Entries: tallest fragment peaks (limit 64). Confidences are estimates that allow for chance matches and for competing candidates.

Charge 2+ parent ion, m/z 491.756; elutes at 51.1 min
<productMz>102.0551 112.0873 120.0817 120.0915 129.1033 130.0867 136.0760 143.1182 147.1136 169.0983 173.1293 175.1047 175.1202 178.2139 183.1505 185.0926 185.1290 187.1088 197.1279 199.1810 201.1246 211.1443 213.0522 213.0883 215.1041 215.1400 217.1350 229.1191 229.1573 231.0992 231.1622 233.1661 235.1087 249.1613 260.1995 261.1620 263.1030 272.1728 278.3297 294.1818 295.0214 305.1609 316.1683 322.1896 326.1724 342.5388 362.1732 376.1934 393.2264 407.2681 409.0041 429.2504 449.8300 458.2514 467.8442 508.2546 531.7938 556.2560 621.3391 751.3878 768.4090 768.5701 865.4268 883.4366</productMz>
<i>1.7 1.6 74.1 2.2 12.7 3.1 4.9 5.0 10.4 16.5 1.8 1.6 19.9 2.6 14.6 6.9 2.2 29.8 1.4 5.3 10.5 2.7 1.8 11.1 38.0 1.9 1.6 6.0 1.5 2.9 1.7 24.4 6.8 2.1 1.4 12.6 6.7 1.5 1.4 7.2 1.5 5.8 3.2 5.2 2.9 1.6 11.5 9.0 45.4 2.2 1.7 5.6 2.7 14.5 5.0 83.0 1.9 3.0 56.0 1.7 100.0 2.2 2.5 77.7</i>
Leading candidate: VDFLDAFR
Certainty: 0.99
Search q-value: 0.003
Observed mass: 981.497 Da
Order not shown by the fragments: none
Annotated peaks: y(1) 175.1202 | y(2) 322.1896 | y(3) 393.2264 | y(4) 508.2546 | y(5) 621.3391 | y(6) 768.4090 | y(7) 883.4366 | b(2) 215.1041 | b(3) 362.1732 | y(2)-NH3 305.1609 | y(6)-NH3 751.3878 | y(7)-H2O 865.4268 | a(2) 187.1088 | internal LD-CO 201.1246 | internal LD 229.1191 | internal FL-CO 233.1661 | internal DF-CO 235.1087 | internal FL 261.1620 | internal DF 263.1030 | internal DFL 376.1934 | immonium R-NH3 112.0873 | immonium F 120.0817

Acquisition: Sample conditions: run type: standard; material: synthetic tryptic peptide pool. MS/MS on Orbitrap Fusion ETD, fragmentation by HCD. Source: synthetic peptides.